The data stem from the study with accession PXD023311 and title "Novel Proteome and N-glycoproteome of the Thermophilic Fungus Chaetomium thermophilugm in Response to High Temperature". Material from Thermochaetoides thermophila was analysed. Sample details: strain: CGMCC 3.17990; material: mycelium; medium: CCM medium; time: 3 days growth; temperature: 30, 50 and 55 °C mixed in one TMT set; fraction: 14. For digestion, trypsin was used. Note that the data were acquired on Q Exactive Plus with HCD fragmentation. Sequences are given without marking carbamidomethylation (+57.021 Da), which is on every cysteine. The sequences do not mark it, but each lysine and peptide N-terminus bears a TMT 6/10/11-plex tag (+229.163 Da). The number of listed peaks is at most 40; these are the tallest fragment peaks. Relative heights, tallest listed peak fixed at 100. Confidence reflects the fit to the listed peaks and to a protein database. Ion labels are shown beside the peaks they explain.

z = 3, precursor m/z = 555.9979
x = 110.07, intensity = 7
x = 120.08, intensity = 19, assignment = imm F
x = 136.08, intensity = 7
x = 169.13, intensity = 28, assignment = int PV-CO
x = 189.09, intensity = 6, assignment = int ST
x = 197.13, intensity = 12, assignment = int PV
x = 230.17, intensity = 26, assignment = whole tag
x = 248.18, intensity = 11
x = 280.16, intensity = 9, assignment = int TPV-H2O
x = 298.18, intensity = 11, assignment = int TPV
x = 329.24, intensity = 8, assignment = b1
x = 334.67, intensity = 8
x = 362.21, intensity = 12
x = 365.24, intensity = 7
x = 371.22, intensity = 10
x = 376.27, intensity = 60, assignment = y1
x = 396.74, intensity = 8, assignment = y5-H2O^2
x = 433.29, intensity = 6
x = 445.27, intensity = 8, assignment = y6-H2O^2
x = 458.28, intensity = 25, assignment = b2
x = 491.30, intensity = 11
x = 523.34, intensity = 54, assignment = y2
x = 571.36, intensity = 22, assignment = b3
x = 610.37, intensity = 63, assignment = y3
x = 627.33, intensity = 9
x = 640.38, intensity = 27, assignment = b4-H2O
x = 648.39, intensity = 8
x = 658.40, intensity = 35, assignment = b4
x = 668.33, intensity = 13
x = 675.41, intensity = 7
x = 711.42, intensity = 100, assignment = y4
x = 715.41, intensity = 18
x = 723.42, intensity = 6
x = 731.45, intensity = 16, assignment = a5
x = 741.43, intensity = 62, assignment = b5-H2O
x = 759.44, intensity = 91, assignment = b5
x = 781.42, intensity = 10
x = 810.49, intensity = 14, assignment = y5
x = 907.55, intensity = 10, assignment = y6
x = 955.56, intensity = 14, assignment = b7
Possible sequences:
1. VEISTPVTSFK (confidence 99%)
Mods: only the fixed ones | Molecular formula: C71[13C]8H130N14[15N]2O22 | Calculated mass: 1664.9755 Da | Error: -2.2 ppm | Intensity explained: 83% | Cleavages seen: 10 of 10 | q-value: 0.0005 | Source protein: GPI transamidase component-like protein (CTHT_0073730, G0SHX7) | Species: Chaetomium thermophilum | Order taken from the database: none